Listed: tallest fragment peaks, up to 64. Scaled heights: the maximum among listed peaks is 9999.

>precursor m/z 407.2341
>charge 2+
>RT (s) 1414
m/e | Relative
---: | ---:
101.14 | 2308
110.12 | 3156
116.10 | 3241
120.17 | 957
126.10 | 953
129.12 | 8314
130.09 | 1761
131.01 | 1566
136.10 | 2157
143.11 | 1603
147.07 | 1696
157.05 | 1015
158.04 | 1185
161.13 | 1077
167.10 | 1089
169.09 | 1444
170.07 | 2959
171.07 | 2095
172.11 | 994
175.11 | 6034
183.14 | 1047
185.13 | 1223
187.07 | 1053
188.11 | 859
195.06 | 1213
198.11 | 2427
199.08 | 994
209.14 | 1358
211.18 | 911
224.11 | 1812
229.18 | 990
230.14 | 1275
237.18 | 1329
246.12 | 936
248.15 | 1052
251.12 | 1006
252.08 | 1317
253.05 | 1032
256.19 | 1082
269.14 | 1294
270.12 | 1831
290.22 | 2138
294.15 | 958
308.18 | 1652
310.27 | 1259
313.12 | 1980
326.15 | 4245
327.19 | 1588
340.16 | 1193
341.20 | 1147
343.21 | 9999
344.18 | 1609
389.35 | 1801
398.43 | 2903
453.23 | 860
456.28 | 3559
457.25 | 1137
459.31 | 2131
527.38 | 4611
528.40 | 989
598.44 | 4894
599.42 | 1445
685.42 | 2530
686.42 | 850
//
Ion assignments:
a(1)	101.14
y(1)	175.11
b(2)-H2O	198.11
y(2)	246.12
b(3)-H2O	269.14
b(3)-NH3	270.12
y(3)-NH3	326.15
b(4)-H2O	340.16
y(3)	343.21
precursor-H2O(2+)	398.43
b(5)-H2O	453.23
y(4)	456.28
y(4) 13C	457.25
y(5)	527.38
y(5) 13C	528.40
y(6)	598.44
y(6) 13C	599.42
y(7)	685.42
y(7) 13C	686.42
Shortlist:
  QSAALPAR	almost certain, 99%
Modifications: none
Chemical formula: C34H60N12O11
Mass error: +3.9 ppm
Intensity explained: 43%
Backbone bonds with an ion: 7 of 7
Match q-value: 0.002
Species: Trypanosoma brucei
Measured neutral mass: 812.454 Da
Order taken from the database: none

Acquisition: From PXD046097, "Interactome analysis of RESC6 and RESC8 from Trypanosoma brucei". The sample originates from Trypanosoma brucei. The sample: strain: procyclic form 29-13; material: mitochondrial extract; extract: streptavidin pulldown of biotinylated proteins; genotype: RESC6-TurboID, RESC14 RNAi. The protein sample was treated with trypsin for digestion. Precursors were fragmented using HCD; instrument: Orbitrap Fusion Lumos. Expect fragment mass errors of up to 0.5 m/z.